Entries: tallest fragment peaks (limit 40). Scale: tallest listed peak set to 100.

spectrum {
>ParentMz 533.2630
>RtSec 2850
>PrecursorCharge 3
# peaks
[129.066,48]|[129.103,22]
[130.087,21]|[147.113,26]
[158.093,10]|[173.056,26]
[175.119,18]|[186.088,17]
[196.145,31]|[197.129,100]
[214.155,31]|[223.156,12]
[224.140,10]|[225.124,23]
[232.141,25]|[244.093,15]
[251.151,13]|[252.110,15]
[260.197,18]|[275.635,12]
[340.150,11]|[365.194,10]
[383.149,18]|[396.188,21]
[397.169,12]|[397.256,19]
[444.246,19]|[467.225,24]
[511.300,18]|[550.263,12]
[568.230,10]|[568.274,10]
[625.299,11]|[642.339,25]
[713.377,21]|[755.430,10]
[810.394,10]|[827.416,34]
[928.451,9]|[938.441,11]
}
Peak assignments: GA internal = 129.066; y1-H2O = 129.103; y1-NH3 = 130.087; y1 = 147.113; GQ-CO internal = 158.093; DG internal = 173.056; GQ internal = 186.088; a2 = 214.155; HI-CO internal = 223.156; b2-H2O = 224.140; b2-NH3 = 225.124; DGA internal = 244.093; HI internal = 251.151; NH internal = 252.110; y2 = 260.197; b3-NH3 = 340.150; NHI internal = 365.194; MNH internal = 383.149; b4-H2O = 396.188; b4-NH3 = 397.169; y3 = 397.256; b5-H2O = 467.225; y4 = 511.300; b6-H2O = 568.274; b7-H2O = 625.299; y5 = 642.339; y6 = 713.377; y7-NH3 = 810.394; y7 = 827.416; b10-H2O = 938.441
Best hit: QIDGATGQNAMNHIK
Chance of being right: 99%
Alternative assignments: none
Mods: none; Chemical formula: C65H108N22O23S; Theoretical neutral mass: 1596.7678 Da; Mass error: -0.4 ppm; Precursor neutral mass: 1596.767 Da

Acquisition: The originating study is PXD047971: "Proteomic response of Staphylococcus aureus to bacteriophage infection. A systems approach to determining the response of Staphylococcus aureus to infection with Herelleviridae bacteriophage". Species: Staphylococcus aureus. Recorded for this sample: strain: SA191REV (sequence type 239); material: cells; medium: LB. Protease used: trypsin. MS used: Q Exactive HF.